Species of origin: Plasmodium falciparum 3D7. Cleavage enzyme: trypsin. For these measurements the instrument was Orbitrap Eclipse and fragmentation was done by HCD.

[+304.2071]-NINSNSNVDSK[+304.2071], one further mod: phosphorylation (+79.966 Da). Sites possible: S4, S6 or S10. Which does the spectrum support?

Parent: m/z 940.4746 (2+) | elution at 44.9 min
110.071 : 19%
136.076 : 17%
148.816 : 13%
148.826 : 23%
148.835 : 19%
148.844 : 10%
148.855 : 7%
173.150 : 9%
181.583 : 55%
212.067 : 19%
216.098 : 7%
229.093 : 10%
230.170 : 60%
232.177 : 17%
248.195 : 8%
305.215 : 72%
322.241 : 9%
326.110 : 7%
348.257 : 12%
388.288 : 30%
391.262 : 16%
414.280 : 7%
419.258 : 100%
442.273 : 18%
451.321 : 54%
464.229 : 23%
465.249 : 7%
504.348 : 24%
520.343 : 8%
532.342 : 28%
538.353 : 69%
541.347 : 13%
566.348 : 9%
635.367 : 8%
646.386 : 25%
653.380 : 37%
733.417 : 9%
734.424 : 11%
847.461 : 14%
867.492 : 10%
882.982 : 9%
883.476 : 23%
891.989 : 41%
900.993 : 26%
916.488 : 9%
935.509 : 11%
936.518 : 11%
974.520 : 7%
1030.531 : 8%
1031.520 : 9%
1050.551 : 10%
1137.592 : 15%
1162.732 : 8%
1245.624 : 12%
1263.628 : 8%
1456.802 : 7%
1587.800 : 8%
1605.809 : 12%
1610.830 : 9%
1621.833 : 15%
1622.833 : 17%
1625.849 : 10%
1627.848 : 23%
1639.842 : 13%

So it is S6: [+304.2071]-NINSNS[+79.9663]NVDSK[+304.2071]. S6 fits b4 at 733.417 and b5 at 847.461; the alternative, S4, fails to. S6 accounts for y2 at 538.353 and y3 at 653.380, which S10 cannot do.

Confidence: 99%
Peak annotations:
  305.215 tag ion
  391.262 a1
  419.258 b1
  451.321 y1
  504.348 a2
  520.343 y2-H2O
  532.342 b2
  538.353 y2
  635.367 y3-H2O
  646.386 b3
  653.380 y3
  733.417 b4
  847.461 b5
  916.488 b6-H3PO4
  935.509 y6-H3PO4
  936.518 y6-H3PO4 isotope
  1030.531 b7-H3PO4